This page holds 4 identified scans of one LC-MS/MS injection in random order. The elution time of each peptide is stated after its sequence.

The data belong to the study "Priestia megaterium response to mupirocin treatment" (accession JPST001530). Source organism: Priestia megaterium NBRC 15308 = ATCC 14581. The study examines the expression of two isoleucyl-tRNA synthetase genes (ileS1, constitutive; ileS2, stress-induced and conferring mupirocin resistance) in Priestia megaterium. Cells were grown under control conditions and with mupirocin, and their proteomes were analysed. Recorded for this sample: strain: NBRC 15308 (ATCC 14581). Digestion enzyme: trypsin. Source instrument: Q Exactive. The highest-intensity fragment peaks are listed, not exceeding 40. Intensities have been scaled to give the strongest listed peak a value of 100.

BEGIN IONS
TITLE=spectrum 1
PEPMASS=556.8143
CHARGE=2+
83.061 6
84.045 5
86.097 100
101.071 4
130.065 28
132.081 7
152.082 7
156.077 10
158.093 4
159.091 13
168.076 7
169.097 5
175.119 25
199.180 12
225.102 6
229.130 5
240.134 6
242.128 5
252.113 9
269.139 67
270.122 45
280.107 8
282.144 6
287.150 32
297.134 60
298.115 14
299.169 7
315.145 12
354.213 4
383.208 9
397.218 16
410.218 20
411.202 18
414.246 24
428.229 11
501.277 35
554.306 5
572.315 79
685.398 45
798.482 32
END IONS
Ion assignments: [(175.119, "y1"), (414.246, "y4"), (501.277, "y5"), (572.315, "y6"), (685.398, "y7"), (798.482, "y8"), (315.145, "b2"), (428.229, "b3"), (158.093, "y1-NH3"), (229.130, "y2-NH3"), (397.218, "y4-NH3"), (554.306, "y6-H2O"), (297.134, "b2-H2O"), (298.115, "b2-NH3"), (410.218, "b3-H2O"), (411.202, "b3-NH3"), (101.071, "a1"), (287.150, "a2"), (169.097, "internal-PA"), (240.134, "internal-PAA"), (84.045, "imm(Q-NH3)"), (86.097, "imm(L/I)"), (159.091, "imm(W)")]
Proposed peptide: QWLIASPAAR, very high
Elution time: 58.4 minutes

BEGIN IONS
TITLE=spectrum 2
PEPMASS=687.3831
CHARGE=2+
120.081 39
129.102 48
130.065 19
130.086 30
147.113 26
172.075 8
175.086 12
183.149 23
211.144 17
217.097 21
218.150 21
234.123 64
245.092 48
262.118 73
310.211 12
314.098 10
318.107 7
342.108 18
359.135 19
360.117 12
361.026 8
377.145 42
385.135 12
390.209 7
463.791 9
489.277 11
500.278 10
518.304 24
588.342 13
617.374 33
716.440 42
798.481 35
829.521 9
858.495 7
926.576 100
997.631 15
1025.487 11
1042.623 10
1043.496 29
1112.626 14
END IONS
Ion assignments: [(147.113, "y1"), (518.304, "y4"), (617.374, "y5"), (716.440, "y6"), (829.521, "y7"), (926.576, "y8"), (463.791, "y8²⁺"), (262.118, "b2"), (377.145, "b3"), (129.102, "y1-H2O"), (130.086, "y1-NH3"), (245.092, "b2-NH3"), (359.135, "b3-H2O"), (360.117, "b3-NH3"), (234.123, "a2"), (183.149, "internal-PI-CO"), (211.144, "internal-PI"), (310.211, "internal-PIV"), (120.081, "imm(F)")]
Proposed peptide: NFDAPIVVTNRK, very high
Elution time: 35.4 minutes

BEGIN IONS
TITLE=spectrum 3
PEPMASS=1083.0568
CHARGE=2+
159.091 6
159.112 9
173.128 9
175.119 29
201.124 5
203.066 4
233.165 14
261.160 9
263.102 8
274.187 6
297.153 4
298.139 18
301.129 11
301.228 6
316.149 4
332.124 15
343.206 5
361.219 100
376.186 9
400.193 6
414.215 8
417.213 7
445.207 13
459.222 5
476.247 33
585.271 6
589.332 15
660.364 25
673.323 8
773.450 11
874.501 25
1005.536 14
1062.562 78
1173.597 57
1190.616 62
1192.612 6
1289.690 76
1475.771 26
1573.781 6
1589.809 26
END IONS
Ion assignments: [(175.119, "y1"), (274.187, "y2"), (361.219, "y3"), (476.247, "y4"), (589.332, "y5"), (660.364, "y6"), (773.450, "y7"), (874.501, "y8"), (1005.536, "y9"), (1062.562, "y10"), (1190.616, "y11"), (1289.690, "y12"), (1475.771, "y13"), (1589.809, "y14"), (261.160, "b2"), (376.186, "b3"), (343.206, "y3-H2O"), (459.222, "y4-NH3"), (1173.597, "y11-NH3"), (445.207, "b4-H2O"), (673.323, "b6-NH3"), (233.165, "a2"), (173.128, "internal-SL-CO"), (201.124, "internal-SL"), (203.066, "internal-DS"), (263.102, "internal-FD"), (298.139, "internal-DSL-H2O"), (301.129, "internal-NW"), (316.149, "internal-DSL"), (414.215, "internal-LNW"), (417.213, "internal-MTLA"), (159.091, "imm(W)")]
Proposed peptide: IFDSLNWVQGMTLAIDSVR, very high
Elution time: 109.4 minutes

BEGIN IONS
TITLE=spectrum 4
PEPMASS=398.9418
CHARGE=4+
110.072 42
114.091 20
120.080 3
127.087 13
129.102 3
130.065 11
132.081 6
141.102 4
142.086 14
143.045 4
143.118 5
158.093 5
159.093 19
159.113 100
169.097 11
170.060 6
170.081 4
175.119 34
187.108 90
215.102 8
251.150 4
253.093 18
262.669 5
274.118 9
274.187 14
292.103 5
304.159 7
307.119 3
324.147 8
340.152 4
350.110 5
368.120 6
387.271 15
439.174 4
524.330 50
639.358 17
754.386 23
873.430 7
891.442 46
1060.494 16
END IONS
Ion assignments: [(175.119, "y1"), (274.187, "y2"), (387.271, "y3"), (524.330, "y4"), (262.669, "y4²⁺"), (639.358, "y5"), (754.386, "y6"), (891.442, "y7"), (187.108, "b2"), (158.093, "y1-NH3"), (873.430, "y7-H2O"), (1060.494, "y8-NH3"), (169.097, "b2-H2O"), (159.113, "a2"), (215.102, "internal-VD"), (251.150, "internal-HL"), (253.093, "internal-HD"), (324.147, "internal-WH"), (368.120, "internal-HDD"), (439.174, "internal-DWH"), (110.072, "imm(H)"), (159.093, "imm(W)")]
Proposed peptide: SVDVDWHDDHLVR, very high
Elution time: 42.5 minutes